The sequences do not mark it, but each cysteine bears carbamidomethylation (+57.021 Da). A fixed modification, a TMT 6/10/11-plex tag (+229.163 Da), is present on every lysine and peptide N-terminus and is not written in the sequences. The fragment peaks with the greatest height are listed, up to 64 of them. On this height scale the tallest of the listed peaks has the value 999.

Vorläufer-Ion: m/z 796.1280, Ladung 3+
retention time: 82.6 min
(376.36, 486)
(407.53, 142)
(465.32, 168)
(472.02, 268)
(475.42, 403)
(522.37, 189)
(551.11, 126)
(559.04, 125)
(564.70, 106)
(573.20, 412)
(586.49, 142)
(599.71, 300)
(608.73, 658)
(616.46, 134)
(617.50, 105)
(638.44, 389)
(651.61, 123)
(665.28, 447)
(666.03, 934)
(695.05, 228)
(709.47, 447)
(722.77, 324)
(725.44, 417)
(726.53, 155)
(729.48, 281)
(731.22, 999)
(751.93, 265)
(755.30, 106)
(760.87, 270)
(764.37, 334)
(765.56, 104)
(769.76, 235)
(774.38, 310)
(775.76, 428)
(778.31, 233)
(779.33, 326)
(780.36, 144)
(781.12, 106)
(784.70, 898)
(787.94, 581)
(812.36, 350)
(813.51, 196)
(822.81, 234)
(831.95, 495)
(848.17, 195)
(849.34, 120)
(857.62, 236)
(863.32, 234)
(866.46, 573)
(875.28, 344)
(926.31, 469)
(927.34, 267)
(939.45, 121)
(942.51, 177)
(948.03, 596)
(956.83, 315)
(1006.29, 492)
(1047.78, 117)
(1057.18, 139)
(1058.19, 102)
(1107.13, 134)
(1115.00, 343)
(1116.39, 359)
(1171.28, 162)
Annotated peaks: 731.22 -> b9++ | 608.73 -> b7++ | 831.95 -> b11++ | 1006.29 -> b14++ | 376.36 -> y1 | 926.31 -> y6 | 665.28 -> b8++ | 725.44 -> y4 | 573.20 -> b6++ | 475.42 -> y2 | 638.44 -> y3 | 812.36 -> y5 | 875.28 -> b12++ | 722.77 -> y11++ | 956.83 -> b13++ | 472.02 -> b4++ | 927.34 -> y6 isotope | 522.37 -> b5++ | 942.51 -> b4 | 726.53 -> y4 isotope | 586.49 -> y8++ | 407.53 -> b3++
Suggested sequence: KLIETTANMNSSYVK (prob. 99%)
Mods: only the fixed ones; Formula: C97[13C]12H183N22[15N]3O31S; Theoretical neutral mass: 2385.3546 Da; Bond coverage: 12 of 14; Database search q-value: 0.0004; From protein: Transcriptional regulator ATRX (ATRX, P46100); Position in protein: 358-372; Protein's organism: Homo sapiens; Neutral mass: 2385.362 Da; Order not shown by the fragments: K1-I3

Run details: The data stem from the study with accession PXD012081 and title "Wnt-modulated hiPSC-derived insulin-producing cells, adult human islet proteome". Sample source (organism): Homo sapiens. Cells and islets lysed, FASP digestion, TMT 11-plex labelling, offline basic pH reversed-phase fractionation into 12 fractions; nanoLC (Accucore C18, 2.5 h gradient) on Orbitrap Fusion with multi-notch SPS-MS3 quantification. The sample: run type: fraction series; material: hiPSC-derived pancreatic endocrine cells and adult pancreatic islets (mixed in TMT pool); extract: basic pH reversed-phase peptide fraction. The digest was prepared with trypsin. The instrument was Orbitrap Fusion, and the fragmentation method was CID. Fragment tolerance: 0.5 m/z.